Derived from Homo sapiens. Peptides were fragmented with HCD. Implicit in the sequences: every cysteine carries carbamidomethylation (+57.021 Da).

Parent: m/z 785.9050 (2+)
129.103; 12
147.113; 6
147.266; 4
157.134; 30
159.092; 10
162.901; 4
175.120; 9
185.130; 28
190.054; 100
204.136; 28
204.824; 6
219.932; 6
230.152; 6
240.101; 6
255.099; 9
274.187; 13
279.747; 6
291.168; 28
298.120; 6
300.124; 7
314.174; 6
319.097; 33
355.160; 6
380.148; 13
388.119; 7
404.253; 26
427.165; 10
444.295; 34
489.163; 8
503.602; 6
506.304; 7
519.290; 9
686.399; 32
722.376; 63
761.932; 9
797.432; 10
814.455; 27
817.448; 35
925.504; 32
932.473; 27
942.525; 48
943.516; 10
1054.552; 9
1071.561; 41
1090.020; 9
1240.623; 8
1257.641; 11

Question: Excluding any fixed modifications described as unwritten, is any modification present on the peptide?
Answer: No, there is none to report.

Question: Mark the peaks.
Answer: {"157.13": "a2", "159.09": "immonium W", "175.12": "y1", "185.13": "b2", "274.19": "y2", "314.17": "b3", "444.30": "y4", "686.40": "y6", "797.43": "y7-NH3", "814.46": "y7", "942.53": "y8", "1071.56": "y9", "1240.62": "y10-NH3", "1257.64": "y10"}

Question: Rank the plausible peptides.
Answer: ALEWEQQNQGLVR (0.99)

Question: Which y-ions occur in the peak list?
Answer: y1, y2, y4, y6, y7, y8, y9 and y10.